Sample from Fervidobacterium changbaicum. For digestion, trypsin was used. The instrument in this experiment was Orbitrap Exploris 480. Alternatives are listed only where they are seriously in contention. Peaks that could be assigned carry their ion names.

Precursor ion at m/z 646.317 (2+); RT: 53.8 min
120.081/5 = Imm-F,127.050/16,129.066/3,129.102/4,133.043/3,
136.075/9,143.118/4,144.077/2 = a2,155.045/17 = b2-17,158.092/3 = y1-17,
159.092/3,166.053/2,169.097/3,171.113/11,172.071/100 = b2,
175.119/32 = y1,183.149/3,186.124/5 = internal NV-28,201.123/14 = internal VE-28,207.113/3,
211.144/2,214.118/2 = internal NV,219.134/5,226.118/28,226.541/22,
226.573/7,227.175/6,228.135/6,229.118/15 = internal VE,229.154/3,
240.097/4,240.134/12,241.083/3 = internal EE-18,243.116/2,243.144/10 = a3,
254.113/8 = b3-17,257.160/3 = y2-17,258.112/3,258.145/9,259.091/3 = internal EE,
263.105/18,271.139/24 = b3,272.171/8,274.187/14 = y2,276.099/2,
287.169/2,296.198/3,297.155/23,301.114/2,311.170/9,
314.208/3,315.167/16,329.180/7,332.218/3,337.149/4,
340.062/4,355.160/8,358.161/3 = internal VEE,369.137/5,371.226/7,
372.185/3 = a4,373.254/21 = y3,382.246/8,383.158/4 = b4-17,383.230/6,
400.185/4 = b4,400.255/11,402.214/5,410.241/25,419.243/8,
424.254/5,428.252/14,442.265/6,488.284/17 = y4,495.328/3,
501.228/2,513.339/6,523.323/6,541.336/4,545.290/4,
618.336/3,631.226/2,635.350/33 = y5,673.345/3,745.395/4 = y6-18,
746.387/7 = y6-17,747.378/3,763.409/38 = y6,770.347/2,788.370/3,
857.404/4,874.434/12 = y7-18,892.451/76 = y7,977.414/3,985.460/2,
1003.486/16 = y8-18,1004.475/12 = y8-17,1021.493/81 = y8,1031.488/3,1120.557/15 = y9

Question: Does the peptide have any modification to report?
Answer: No modification to report.

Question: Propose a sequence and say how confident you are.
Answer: GNVEEQFDVVR
Confidence: very high

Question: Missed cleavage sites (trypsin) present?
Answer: It has none.

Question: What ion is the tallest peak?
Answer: The peak at m/z 172.071 is assigned to b2, which represents the first 2 residues (GN), charge 1+.